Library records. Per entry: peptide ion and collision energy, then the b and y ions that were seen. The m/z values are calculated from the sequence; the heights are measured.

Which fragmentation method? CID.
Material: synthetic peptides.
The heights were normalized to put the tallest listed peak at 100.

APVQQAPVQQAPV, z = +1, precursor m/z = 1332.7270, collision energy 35
pk 524.283 19 (b5+)
pk 595.320 14 (b6+)
pk 738.414 28 (y7+)
pk 791.441 12 (b8+)
pk 809.452 11 (y8+)
pk 919.500 13 (b9+)
pk 937.510 3 (y9+)
pk 1047.558 35 (b10+)
pk 1065.569 4 (y10+)
pk 1118.595 100 (b11+)
pk 1164.637 3 (y11+)
pk 1215.648 2 (b12+)
pk 1261.690 2 (y12+)

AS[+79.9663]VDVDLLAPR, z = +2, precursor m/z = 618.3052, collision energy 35
pk 272.172 8 (y2+)
pk 343.209 16 (y3+)
pk 456.293 4 (y4+)
pk 552.207 2 (b5+)
pk 569.377 100 (y5+)
pk 684.404 7 (y6+)
pk 783.472 2 (y7+)
pk 893.402 3 (b8+)
pk 898.499 2 (y8+)
pk 964.439 2 (b9+)

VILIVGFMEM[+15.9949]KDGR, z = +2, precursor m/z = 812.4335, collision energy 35
pk 232.140 7 (y2+)
pk 326.244 29 (b3+)
pk 347.167 11 (y3+)
pk 439.328 14 (b4+)
pk 475.262 4 (y4+)
pk 538.396 11 (b5+)
pk 543.739 7 (y9++)
pk 593.273 21 (y10++)
pk 595.418 11 (b6+)
pk 622.298 25 (y5+)
pk 639.353 4 (b11++)
pk 649.815 32 (y11++)
pk 706.357 57 (y12++)
pk 725.378 7 (b13++)
pk 742.486 11 (b7+)
pk 751.340 18 (y6+)
pk 762.899 18 (y13++)
pk 873.527 4 (b8+)
pk 882.381 29 (y7+)
pk 1002.569 11 (b9+)
pk 1029.449 21 (y8+)
pk 1086.471 100 (y9+)
pk 1185.539 46 (y10+)
pk 1298.623 14 (y11+)
pk 1392.727 39 (b12+)
pk 1411.707 7 (y12+)
pk 1449.748 4 (b13+)

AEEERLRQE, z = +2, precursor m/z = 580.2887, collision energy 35
pk 201.087 10 (b2+)
pk 276.119 4 (y2+)
pk 330.130 4 (b3+)
pk 351.206 34 (y5++)
pk 415.728 75 (y6++)
pk 432.220 12 (y3+)
pk 442.733 31 (b7++)
pk 480.249 100 (y7++)
pk 506.762 33 (b8++)
pk 544.770 7 (y8++)
pk 545.304 34 (y4+)
pk 615.273 9 (b5+)
pk 701.405 2 (y5+)
pk 728.357 3 (b6+)
pk 830.448 1 (y6+)
pk 884.458 3 (b7+)

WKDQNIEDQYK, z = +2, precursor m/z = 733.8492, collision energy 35
pk 310.176 7 (y2+)
pk 315.182 11 (b2+)
pk 430.208 12 (b3+)
pk 438.235 19 (y3+)
pk 553.262 24 (y4+)
pk 558.267 3 (b4+)
pk 640.810 22 (y10++)
pk 660.796 3 (b10++)
pk 672.310 5 (b5+)
pk 682.304 42 (y5+)
pk 785.394 9 (b6+)
pk 795.388 16 (y6+)
pk 909.431 21 (y7+)
pk 914.437 11 (b7+)
pk 1029.464 34 (b8+)
pk 1037.490 17 (y8+)
pk 1152.517 100 (y9+)
pk 1157.522 9 (b9+)
pk 1280.612 2 (y10+)
pk 1320.585 9 (b10+)

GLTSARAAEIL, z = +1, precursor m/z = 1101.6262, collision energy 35
pk 430.230 2 (b5+)
pk 586.331 14 (b6+)
pk 657.368 5 (b7+)
pk 672.404 4 (y6+)
pk 728.405 15 (b8+)
pk 743.441 6 (y7+)
pk 830.473 7 (y8+)
pk 857.448 100 (b9+)
pk 931.521 3 (y9+)
pk 970.532 39 (b10+)
pk 1044.605 2 (y10+)

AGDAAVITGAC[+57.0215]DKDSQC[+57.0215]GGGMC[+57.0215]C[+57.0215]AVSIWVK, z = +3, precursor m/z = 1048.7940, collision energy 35
pk 315.130 2 (b4+)
pk 366.226 2 (y6++)
pk 386.167 9 (b5+)
pk 432.261 37 (y3+)
pk 481.760 2 (y8++)
pk 485.235 18 (b6+)
pk 545.345 13 (y4+)
pk 561.775 3 (y9++)
pk 598.320 14 (b7+)
pk 627.296 19 (y10++)
pk 632.377 70 (y5+)
pk 655.806 2 (y11++)
pk 673.306 2 (b14++)
pk 684.317 1 (y12++)
pk 699.367 15 (b8+)
pk 712.828 6 (y13++)
pk 716.822 3 (b15++)
pk 731.445 13 (y6+)
pk 756.389 6 (b9+)
pk 780.852 7 (b16++)
pk 792.843 26 (y14++)
pk 802.482 16 (y7+)
pk 827.426 10 (b10+)
pk 856.872 15 (y15++)
pk 860.867 7 (b17++)
pk 889.378 14 (b18++)
pk 900.388 30 (y16++)
pk 917.888 9 (b19++)
pk 946.399 29 (b20++)
pk 957.902 9 (y17++)
pk 962.513 39 (y8+)
pk 987.456 18 (b11+)
pk 1011.919 16 (b21++)
pk 1021.949 41 (y18++)
pk 1079.463 20 (y19++)
pk 1091.935 9 (b22++)
pk 1102.483 6 (b12+)
pk 1122.543 48 (y9+)
pk 1159.478 33 (y20++)
pk 1171.950 4 (b23++)
pk 1194.997 13 (y21++)
pk 1207.469 19 (b24++)
pk 1223.507 99 (y22++)
pk 1230.578 6 (b13+)
pk 1253.584 18 (y10+)
pk 1257.003 94 (b25++)
pk 1274.031 100 (y23++)
pk 1300.519 33 (b26++)
pk 1310.605 19 (y11+)
pk 1330.573 91 (y24++)
pk 1345.605 10 (b14+)
pk 1357.061 54 (b27++)
pk 1367.627 12 (y12+)
pk 1380.108 12 (y25++)
pk 1415.626 14 (y26++)
pk 1424.648 24 (y13+)
pk 1432.637 8 (b15+)
pk 1450.100 8 (b28++)
pk 1451.145 21 (y27++)
pk 1499.635 30 (b29++)
pk 1508.658 3 (y28++)
pk 1560.696 15 (b16+)
pk 1584.679 8 (y14+)
pk 1720.727 2 (b17+)
pk 1914.797 2 (y17+)

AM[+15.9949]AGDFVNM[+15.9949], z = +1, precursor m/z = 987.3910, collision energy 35
pk 280.096 3 (y2+)
pk 379.165 5 (y3+)
pk 462.165 13 (b5+)
pk 526.233 14 (y4+)
pk 609.234 25 (b6+)
pk 641.260 3 (y5+)
pk 698.281 8 (y6+)
pk 708.302 100 (b7+)
pk 769.319 38 (y7+)
pk 822.345 52 (b8+)
pk 916.354 2 (y8+)

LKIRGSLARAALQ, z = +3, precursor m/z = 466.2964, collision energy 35
pk 147.076 7 (y1+)
pk 242.186 3 (b2+)
pk 260.160 3 (y2+)
pk 384.758 5 (b7++)
pk 420.277 2 (b8++)
pk 498.327 3 (b9++)
pk 521.809 2 (y10++)
pk 533.846 2 (b10++)
pk 558.336 1 (y5+)
pk 569.364 16 (b11++)
pk 578.352 47 (y11++)
pk 625.906 100 (b12++)
pk 629.373 4 (y6+)
pk 642.399 9 (y12++)

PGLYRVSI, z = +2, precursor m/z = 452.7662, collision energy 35
pk 132.102 2 (y1+)
pk 155.081 37 (b2+)
pk 219.134 13 (y2+)
pk 268.166 23 (b3+)
pk 294.169 18 (b5++)
pk 318.202 3 (y3+)
pk 343.703 16 (b6++)
pk 375.729 3 (y6++)
pk 387.219 66 (b7++)
pk 404.240 2 (y7++)
pk 431.229 9 (b4+)
pk 474.303 23 (y4+)
pk 587.330 13 (b5+)
pk 637.367 87 (y5+)
pk 686.398 20 (b6+)
pk 750.451 59 (y6+)
pk 773.430 15 (b7+)
pk 807.472 100 (y7+)

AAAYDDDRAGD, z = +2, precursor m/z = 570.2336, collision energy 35
pk 191.066 6 (y2+)
pk 214.119 18 (b3+)
pk 262.103 5 (y3+)
pk 377.182 14 (b4+)
pk 418.204 8 (y4+)
pk 439.686 4 (b8++)
pk 463.678 19 (y8++)
pk 475.204 10 (b9++)
pk 492.209 18 (b5+)
pk 499.197 100 (y9++)
pk 503.715 37 (b10++)
pk 533.231 15 (y5+)
pk 534.715 12 (y10++)
pk 607.236 6 (b6+)
pk 648.258 26 (y6+)
pk 722.263 5 (b7+)
pk 763.285 90 (y7+)
pk 878.364 14 (b8+)
pk 926.349 60 (y8+)
pk 949.401 24 (b9+)
pk 997.386 39 (y9+)
pk 1006.422 4 (b10+)

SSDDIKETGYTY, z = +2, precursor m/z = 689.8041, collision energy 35
pk 283.129 56 (y2+)
pk 290.098 3 (b3+)
pk 405.125 15 (b4+)
pk 446.192 7 (y3+)
pk 503.214 8 (y4+)
pk 518.209 43 (b5+)
pk 548.743 7 (b10++)
pk 599.267 78 (b11++)
pk 602.772 5 (y10++)
pk 604.261 8 (y5+)
pk 646.304 7 (b6+)
pk 733.304 7 (y6+)
pk 775.347 11 (b7+)
pk 861.399 55 (y7+)
pk 876.395 39 (b8+)
pk 933.416 14 (b9+)
pk 974.483 14 (y8+)
pk 1089.510 7 (y9+)
pk 1096.479 100 (b10+)
pk 1197.527 23 (b11+)
pk 1204.537 10 (y10+)

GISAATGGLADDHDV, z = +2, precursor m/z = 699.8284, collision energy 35
pk 233.113 3 (y2+)
pk 258.145 1 (b3+)
pk 329.182 4 (b4+)
pk 370.172 11 (y3+)
pk 400.219 11 (b5+)
pk 421.188 3 (y8++)
pk 449.699 16 (y9++)
pk 485.199 23 (y4+)
pk 500.223 5 (y10++)
pk 501.267 15 (b6+)
pk 535.741 13 (y11++)
pk 558.288 15 (b7+)
pk 571.260 15 (y12++)
pk 583.775 8 (b13++)
pk 600.226 37 (y5+)
pk 614.776 27 (y13++)
pk 615.310 24 (b8+)
pk 641.289 100 (b14++)
pk 671.263 53 (y6+)
pk 728.394 11 (b9+)
pk 784.347 9 (y7+)
pk 799.431 15 (b10+)
pk 841.369 35 (y8+)
pk 898.390 57 (y9+)
pk 914.458 9 (b11+)
pk 999.438 44 (y10+)
pk 1029.485 3 (b12+)
pk 1070.475 23 (y11+)
pk 1141.512 5 (y12+)
pk 1228.544 7 (y13+)

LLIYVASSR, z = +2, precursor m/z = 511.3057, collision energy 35
pk 175.119 1 (y1+)
pk 227.175 55 (b2+)
pk 262.151 7 (y2+)
pk 340.259 27 (b3+)
pk 341.680 4 (y6++)
pk 349.183 28 (y3+)
pk 398.222 24 (y7++)
pk 420.220 47 (y4+)
pk 454.764 1 (y8++)
pk 519.289 38 (y5+)
pk 602.391 27 (b5+)
pk 673.428 22 (b6+)
pk 682.352 88 (y6+)
pk 760.460 6 (b7+)
pk 795.436 100 (y7+)
pk 847.492 1 (b8+)
pk 908.520 3 (y8+)